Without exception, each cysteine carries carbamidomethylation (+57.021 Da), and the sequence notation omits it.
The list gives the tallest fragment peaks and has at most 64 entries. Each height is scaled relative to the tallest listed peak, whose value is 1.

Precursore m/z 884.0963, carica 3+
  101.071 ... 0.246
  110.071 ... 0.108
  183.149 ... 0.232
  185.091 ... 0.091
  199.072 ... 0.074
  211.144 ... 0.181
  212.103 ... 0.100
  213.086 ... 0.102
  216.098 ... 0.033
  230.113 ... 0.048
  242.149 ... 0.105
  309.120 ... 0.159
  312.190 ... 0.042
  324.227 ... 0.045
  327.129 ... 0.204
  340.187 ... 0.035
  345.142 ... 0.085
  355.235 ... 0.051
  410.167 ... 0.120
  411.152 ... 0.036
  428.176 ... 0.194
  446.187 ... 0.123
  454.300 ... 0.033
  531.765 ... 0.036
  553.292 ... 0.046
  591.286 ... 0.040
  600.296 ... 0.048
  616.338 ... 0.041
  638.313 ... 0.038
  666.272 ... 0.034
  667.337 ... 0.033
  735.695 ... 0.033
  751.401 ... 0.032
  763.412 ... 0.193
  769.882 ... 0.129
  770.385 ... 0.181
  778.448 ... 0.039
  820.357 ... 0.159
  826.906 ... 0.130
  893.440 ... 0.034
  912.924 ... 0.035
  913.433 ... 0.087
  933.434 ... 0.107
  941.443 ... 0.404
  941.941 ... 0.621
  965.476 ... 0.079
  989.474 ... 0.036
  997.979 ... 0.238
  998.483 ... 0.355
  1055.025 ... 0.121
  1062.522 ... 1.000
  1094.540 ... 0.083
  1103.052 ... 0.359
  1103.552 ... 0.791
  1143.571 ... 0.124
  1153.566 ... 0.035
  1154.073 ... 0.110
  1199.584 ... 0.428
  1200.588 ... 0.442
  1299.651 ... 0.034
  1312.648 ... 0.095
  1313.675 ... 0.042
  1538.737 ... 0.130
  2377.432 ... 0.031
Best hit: ESQTPLLGGDNPELHPSDFSGVTPR (0.99)
Molecular formula: C114H176N32O41
Precursor error: -0.0 ppm
Cleavages seen: 13 of 24
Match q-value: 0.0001
Neutral mass: 2649.267 Da
Order not fixed by the main ion series: E1-Q3, P5-L6, G9-D10, P12-E13, S17-D18, S20-R25
Fragment ions:
mz,ion
616.338,y6
763.412,y7
965.476,y9
1062.522,y10
531.765,y10^2+
1199.584,y11
600.296,y11^2+
1312.648,y12
1538.737,y14
769.882,y14^2+
826.906,y15^2+
912.924,y17^2+
941.443,y18^2+
997.979,y19^2+
1103.052,y21^2+
1153.566,y22^2+
345.142,b3
446.187,b4
998.483,b10
591.286,y11-H2O^2+
989.474,y19-NH3^2+
1094.540,y21-NH3^2+
199.072,b2-H2O
327.129,b3-H2O
428.176,b4-H2O
638.313,b6-H2O
751.401,b7-H2O
183.149,int(PL-CO)
185.091,int(PS)
211.144,int(PL)
212.103,int(NP)
216.098,int(SQ)
230.113,int(QT)
312.190,int(TPL)
324.227,int(PLL)
340.187,int(PEL)
101.071,imm. Q
110.071,imm. H
770.385,y14^2+ iso1
941.941,y18^2+ iso1
1103.552,y21^2+ iso1
1200.588,y11 iso1

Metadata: The proteins had been digested by trypsin. Instrument | Q Exactive.